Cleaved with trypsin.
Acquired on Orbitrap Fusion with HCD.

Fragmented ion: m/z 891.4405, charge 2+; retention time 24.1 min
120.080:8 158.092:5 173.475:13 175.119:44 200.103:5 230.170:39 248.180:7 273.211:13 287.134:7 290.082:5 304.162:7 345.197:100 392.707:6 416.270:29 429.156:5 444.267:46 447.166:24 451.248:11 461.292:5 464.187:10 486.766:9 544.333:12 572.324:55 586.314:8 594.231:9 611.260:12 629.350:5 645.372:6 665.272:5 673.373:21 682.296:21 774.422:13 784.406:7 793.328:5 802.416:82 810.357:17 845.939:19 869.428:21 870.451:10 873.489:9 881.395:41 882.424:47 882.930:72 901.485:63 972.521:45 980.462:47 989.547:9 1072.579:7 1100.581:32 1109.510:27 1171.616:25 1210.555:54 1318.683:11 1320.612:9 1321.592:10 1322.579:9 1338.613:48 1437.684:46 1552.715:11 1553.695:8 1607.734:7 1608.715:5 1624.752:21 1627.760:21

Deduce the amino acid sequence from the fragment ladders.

The precursor's neutral mass is 1780.866 Da, given m/z 891.4405 and charge 2+.

Start at 19.018 (water plus a proton) and follow the y series from the C-terminus:
y1 175.119: +156.101 = R
y2 304.162: +129.043 = E
y4 611.260: +307.098 = possibly C(+57.02) + F
y5 682.296: +71.036 = A
y6 810.357: +128.061 = Q
y7 881.395: +71.038 = A
y8 980.462: +99.067 = V
y9 1109.510: +129.048 = E
y10 1210.555: +101.045 = T
y11 1338.613: +128.058 = Q
y12 1437.684: +99.071 = V
End of the y ladder to MH+: 344.19 = D with the terminal +229.16

b ladder as read from the N-terminus, with a proton (1.007) as the base:
b1 345.197: +344.190 = D with the terminal +229.16
b2 444.267: +99.070 = V
b3 572.324: +128.057 = Q
b4 673.373: +101.049 = T
b5 802.416: +129.043 = E
b6 901.485: +99.069 = V
b7 972.521: +71.036 = A
b8 1100.581: +128.060 = Q
b9 1171.616: +71.035 = A
b10 1318.683: +147.067 = F
The gap from the last b ion to the whole peptide (MH+, less water) is 445.18, which corresponds to a stretch of undetermined residues

Joining the ladders at b 1318.683 and y 304.162: 160.04 = C(+57.02)

The assignment is [TMT6plex]-DVQTEVAQAFC[Carbamidomethyl]ER, and calculation gives its mass as 1780.862 Da.

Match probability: 0.99
Ions assigned:
mz,ion
120.080,Imm-F
158.092,y1-NH3+
175.119,y1+
200.103,internal AQ
230.170,tag ion
287.134,y2-NH3+
290.082,internal C[Carbamidomethyl]E
304.162,y2+
345.197,b1+
416.270,a2+
444.267,b2+
447.166,y3-NH3+
544.333,a3+
572.324,b3+
594.231,y4-NH3+
611.260,y4+
665.272,y5-NH3+
673.373,b4+
682.296,y5+
774.422,a5+
784.406,b5-H2O+
793.328,y6-NH3+
802.416,b5+
810.357,y6+
873.489,a6+
881.395,y7+
882.930,p-NH3++
901.485,b6+
972.521,b7+
980.462,y8+
1072.579,a8+
1100.581,b8+
1109.510,y9+
1171.616,b9+
1210.555,y10+
1318.683,b10+
1320.612,y11-H2O+
1321.592,y11-NH3+
1338.613,y11+
1437.684,y12+